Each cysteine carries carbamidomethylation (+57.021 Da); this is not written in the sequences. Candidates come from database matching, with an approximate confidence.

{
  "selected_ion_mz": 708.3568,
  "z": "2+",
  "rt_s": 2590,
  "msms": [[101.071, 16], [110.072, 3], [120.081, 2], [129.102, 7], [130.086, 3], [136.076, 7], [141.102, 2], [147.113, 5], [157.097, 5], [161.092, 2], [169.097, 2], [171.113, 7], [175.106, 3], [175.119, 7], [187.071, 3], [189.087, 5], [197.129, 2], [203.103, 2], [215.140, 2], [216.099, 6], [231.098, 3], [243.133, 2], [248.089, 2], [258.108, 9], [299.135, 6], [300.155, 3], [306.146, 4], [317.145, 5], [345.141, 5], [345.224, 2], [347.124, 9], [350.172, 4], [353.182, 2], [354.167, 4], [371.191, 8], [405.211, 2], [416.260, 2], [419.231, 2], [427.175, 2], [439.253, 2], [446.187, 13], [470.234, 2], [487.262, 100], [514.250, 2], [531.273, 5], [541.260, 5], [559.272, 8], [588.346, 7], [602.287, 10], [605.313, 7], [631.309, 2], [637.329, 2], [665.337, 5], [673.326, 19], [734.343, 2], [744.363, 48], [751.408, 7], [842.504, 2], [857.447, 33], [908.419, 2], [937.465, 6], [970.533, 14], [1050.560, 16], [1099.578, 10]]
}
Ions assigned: y1 175.12 | y5 487.26 | y6 602.29 | y7 673.33 | y8 744.36 | y9 857.45 | y10 970.53 | y11 1099.58 | b2 189.09 | b3 317.15 | b4 446.19 | b5 559.27 | y5-NH3 470.23 | y12-H2O^2+ 605.31 | b3-H2O 299.14 | b5-H2O 541.26 | a2 161.09 | a5 531.27 | int(AD) 187.07 | int(EL-CO) 215.14 | int(SQ) 216.10 | int(EL) 243.13 | int(QE) 258.11 | int(SQE) 345.14 | int(QEL-H2O) 353.18 | int(QEL) 371.19 | imm(Q) 101.07
ID: TSQELLAADPGSAR
Confidence: near certain
Modifications: none | Calculated mass: 1414.7052 Da | Error: -4.4 ppm | Bond coverage: 9 of 13 | Measured neutral mass: 1414.699 Da | Order not shown by the fragments: T1-S2, P10-A13

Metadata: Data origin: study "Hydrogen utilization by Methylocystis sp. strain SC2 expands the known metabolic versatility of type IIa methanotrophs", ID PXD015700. The sample was prepared from Methylocystis hydrogenophila. Recorded for this sample: strain: SC2; material: cells. Digestion protease: trypsin. Acquisition was done on Q Exactive.